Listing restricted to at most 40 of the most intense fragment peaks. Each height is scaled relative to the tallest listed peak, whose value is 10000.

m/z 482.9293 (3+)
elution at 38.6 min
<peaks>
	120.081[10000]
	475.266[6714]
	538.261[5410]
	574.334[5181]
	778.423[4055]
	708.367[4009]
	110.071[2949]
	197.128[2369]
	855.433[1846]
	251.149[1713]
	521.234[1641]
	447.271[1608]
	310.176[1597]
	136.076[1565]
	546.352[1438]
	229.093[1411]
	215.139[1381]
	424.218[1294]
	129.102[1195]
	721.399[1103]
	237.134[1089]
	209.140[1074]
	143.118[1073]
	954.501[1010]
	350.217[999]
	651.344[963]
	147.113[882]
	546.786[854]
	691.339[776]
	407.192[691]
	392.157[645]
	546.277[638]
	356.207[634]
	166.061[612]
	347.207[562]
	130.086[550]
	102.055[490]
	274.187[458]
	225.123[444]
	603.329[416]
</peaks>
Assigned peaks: y1 (147.113), y2 (310.176), y3 (424.218), y4 (538.261), y5 (651.344), y6 (708.367), y7 (855.433), y8 (954.501), y1-18 (129.102), y1-17 (130.086), y3-17 (407.192), y4-17 (521.234), y6-17 (691.339), b2-18 (225.123), b4-18 (475.266), b5-18 (574.334), b6-18 (721.399), b7-18 (778.423), a1 (102.055), a2 (215.139), internal HV-28 (209.140), internal NN (229.093), internal HV (237.134), internal IH (251.149), internal IHV (350.217), internal NNY (392.157), immonium H (110.071), immonium F (120.081), immonium Y (136.076)
Candidate: ELIHVFGLNNYK
How sure: confident, 99%
Calculated mass: 1445.7667 Da | Error: -0.4 ppm | Intensity explained: 85% | Cleavages seen: 8 of 11 | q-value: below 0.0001 | Protein match: RCC1-like domain-containing protein (NEZAVI_LOCUS6676, A0A9P0H7A1) | Neutral mass: 1445.766 Da | Order not shown by the fragments: E1-H4

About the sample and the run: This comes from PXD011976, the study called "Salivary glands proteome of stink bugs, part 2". Organism of origin: Nezara viridula. Salivary gland proteomes of two phytophagous stink bugs, the invasive brown marmorated stink bug and the native southern green stink bug, were characterised by LC-MS/MS to compare salivary protein functions relevant to plant-insect interactions. This part of the dataset holds the southern green stink bug sample. Conditions of this sample: material: salivary glands; sex and stage: mature female; extract: soluble protein extract, trypsin digest. Protein digestion was performed with trypsin. Measured on Q Exactive Plus.